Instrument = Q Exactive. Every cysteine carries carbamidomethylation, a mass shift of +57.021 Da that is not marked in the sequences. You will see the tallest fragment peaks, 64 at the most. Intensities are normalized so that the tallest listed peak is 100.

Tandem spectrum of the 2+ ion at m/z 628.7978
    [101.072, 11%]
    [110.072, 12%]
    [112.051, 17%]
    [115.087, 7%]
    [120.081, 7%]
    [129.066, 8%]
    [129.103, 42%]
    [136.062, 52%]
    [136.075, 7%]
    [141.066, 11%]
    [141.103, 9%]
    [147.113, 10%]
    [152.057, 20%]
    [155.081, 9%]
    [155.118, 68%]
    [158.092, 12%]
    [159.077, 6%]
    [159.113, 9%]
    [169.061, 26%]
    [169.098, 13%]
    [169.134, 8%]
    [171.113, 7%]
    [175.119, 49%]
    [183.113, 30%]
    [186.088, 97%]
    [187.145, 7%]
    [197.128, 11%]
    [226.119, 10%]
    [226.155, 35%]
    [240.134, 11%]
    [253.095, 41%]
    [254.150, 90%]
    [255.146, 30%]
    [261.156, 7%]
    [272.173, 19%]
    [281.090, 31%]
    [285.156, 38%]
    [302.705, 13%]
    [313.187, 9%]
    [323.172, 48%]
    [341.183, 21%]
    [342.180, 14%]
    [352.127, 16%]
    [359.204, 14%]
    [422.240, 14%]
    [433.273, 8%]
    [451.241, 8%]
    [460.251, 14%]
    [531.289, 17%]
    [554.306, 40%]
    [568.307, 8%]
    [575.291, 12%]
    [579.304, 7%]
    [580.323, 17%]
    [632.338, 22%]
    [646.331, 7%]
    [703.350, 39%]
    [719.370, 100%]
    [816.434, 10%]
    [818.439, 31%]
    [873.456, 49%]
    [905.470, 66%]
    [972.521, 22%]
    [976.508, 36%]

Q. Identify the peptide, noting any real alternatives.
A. S(+79.97)IASVSTATSPR 99%

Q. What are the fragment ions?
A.
  141.066 int(AS-H2O)
  158.092 y1-NH3
  159.077 int(AS)
  175.119 y1
  183.113 b2-H3PO4
  253.095 a2
  254.150 b3-H3PO4
  255.146 y2-NH3
  272.173 y2
  281.090 b2
  341.183 b4-H3PO4
  342.180 y3-NH3
  352.127 b3
  359.204 y3
  460.251 y4
  531.289 y5
  632.338 y6
  719.370 y7
  818.439 y8
  905.470 y9
  976.508 y10